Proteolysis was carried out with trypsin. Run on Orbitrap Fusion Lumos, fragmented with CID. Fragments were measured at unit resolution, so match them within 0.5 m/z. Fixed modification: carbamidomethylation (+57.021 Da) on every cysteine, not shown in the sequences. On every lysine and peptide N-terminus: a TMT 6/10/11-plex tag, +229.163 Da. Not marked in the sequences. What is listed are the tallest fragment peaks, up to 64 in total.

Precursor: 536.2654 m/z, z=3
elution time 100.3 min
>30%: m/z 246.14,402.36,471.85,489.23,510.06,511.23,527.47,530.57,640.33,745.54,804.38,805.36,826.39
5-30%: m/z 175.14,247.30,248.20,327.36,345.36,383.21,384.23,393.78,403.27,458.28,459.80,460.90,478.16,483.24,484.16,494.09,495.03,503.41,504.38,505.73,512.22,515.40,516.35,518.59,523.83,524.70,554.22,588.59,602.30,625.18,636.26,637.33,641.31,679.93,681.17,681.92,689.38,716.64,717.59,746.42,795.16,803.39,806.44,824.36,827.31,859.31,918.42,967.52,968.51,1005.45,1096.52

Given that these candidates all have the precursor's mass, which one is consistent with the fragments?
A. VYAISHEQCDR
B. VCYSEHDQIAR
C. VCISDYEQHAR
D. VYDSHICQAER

Best fit: C
Totals of matched b and y ions: 3 for A, 10 for B, 19 for C and 3 for D.

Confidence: 99%
Peaks accounted for:
p-H2O+++ 530.57
b5+ 804.38
y6++ 402.36
y2+ 246.14
y4+ 511.23
y5+ 640.33
b5+ iso1 805.36
b2+ 489.23
y3+ 383.21
y8++ 503.41
b3+ 602.30
y5+ iso1 641.31
b4+ 689.38
y6+ 803.39
y7++ 459.80
y7+ 918.42
y4+ iso1 512.22
b7+ 1096.52
y1+ 175.14
b6+ 967.52
y8+ 1005.45
b6+ iso1 968.51